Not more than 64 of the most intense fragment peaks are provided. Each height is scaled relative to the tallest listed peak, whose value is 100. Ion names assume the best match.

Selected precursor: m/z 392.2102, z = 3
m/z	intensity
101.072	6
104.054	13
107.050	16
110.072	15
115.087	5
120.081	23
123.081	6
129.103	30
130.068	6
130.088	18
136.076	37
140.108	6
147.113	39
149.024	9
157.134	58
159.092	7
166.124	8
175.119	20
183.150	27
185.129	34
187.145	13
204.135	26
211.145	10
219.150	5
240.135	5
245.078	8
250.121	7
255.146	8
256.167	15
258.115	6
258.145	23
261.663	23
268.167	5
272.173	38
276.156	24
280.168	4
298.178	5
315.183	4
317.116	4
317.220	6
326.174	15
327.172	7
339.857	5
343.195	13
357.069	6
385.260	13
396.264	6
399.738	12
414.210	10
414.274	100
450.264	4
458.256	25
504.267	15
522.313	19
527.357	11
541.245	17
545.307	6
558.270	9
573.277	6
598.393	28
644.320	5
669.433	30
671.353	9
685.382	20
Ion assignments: 147.113 = y1+ +K, 276.156 = y2+ +E, 504.267 = y4+ +ID, 315.183 = b2+ +KW, 558.270 = b4+ +EN, 671.353 = b5+ +L, 129.103 = y1-H2O+, 130.088 = y1-NH3+, 258.145 = y2-H2O+, 130.068 = y2-NH3++, 541.245 = b4-NH3+, 327.172 = b5-H2O++, 159.092 = immonium W
Plausible peptides:
  KWENLIDEK: 0.99
PTMs: none
Molecular formula: C53H83N13O17
Mass error: +4.9 ppm
Cleavages seen: 5 of 8
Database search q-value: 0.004
From protein: Small ribosomal subunit protein mS29 (RSM23, Q01163)
Residues whose order the peaks leave open: K1-W2, E3-N4, I6-D7

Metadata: Organism(s): Saccharomyces cerevisiae. Conditions of this sample: material: mitochondria; genotype: wild type; method: Orbitrap Exploris 480, DDA positive mode. enzyme=trypsin. Fragmentation type: HCD.